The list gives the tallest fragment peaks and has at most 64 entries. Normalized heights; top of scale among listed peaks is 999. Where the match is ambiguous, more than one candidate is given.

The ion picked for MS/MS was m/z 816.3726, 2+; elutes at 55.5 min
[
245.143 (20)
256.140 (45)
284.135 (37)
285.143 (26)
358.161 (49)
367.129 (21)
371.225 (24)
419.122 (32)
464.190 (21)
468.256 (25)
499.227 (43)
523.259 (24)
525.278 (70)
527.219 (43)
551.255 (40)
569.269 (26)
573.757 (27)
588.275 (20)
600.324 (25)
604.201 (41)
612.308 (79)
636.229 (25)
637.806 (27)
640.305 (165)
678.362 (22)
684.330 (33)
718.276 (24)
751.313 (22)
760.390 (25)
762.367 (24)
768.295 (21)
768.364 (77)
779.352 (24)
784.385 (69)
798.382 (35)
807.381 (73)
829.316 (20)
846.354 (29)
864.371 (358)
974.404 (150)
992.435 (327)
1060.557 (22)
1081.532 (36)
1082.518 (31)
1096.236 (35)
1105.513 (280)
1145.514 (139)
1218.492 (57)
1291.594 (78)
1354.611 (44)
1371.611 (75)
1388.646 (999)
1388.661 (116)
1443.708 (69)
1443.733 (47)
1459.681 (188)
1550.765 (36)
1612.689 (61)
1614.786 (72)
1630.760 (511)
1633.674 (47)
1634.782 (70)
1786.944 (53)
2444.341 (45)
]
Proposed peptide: GDAPWLQGEC(cam)EEIK, good, 90%
Modified residues: carbamidomethylation on C10
Molecular formula: C70H106N18O25S
Calculated monoisotopic mass: 1630.7297 Da
Mass error: +0.6 ppm
Matched intensity: 55%
Cleavages seen: 6 of 13
Neutral mass: 1630.731 Da
Interpreted peaks:
371.225: y3-H2O
419.122: int. EC(cam)E
468.256: int. APWL
499.227: a5
525.278: int. PWLQ
527.219: b5
612.308: a6
640.305: b6
768.364: b7
779.352: y13-NH3²⁺
807.381: b8-H2O
846.354: y7-H2O
864.371: y7
992.435: y8
1105.513: y9
1291.594: y10
1371.611: y11-NH3
1388.646: y11
1459.681: y12

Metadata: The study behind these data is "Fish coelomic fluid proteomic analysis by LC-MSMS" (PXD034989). The proteins underwent trypsin digestion. Instrument of acquisition: timsTOF Pro.